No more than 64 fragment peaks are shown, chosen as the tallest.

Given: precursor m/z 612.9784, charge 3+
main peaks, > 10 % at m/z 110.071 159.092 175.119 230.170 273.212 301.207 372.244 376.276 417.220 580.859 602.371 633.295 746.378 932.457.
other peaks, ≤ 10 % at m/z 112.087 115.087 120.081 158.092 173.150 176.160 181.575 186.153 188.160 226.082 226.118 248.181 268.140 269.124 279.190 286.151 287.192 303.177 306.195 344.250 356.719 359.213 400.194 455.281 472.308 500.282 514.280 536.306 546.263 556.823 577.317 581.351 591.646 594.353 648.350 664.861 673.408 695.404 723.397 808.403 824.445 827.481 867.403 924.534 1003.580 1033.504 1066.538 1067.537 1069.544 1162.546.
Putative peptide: [TMT6plex]-AAM[Oxidation]RETWLSENQR
Chance of being right: 99%
Competing matches: none
Monoisotopic mass: 1835.9151 Da | Mass error: -1.0 ppm | Precursor neutral mass: 1835.913 Da | Stretches of unproven order: M3-R4
What each peak is: {"Imm-R-NH3": 112.09, "y1-NH3": 158.09, "Imm-W": 159.09, "y1": 175.12, "whole tag": 230.17, "a1": 273.21, "y2-NH3": 286.15, "b1": 301.21, "y2": 303.18, "a2": 344.25, "b2": 372.24, "y3-NH3": 400.19, "y3": 417.22, "b3-CH4SO": 455.28, "y4": 546.26, "p-CH4SO³⁺": 591.65, "y5": 633.30, "y6": 746.38, "y7": 932.46, "y8": 1033.50, "y9": 1162.55}

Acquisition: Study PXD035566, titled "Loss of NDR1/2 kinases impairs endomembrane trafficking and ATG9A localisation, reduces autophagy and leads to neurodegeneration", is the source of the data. Taxon: Mus musculus. Experimental condition: strain: C57BL/6J background; material: hippocampus; time: postnatal day 20; extract: total proteome (phospho-enrichment flow-through), high-pH reversed-phase fraction; tmt mix: 5 control and 5 Ndr1/2 double knockout hippocampi; fraction: high-pH fraction 4. Proteins were subjected to digestion with trypsin. The mass spectrometer used was Orbitrap Eclipse, with HCD as the fragmentation method.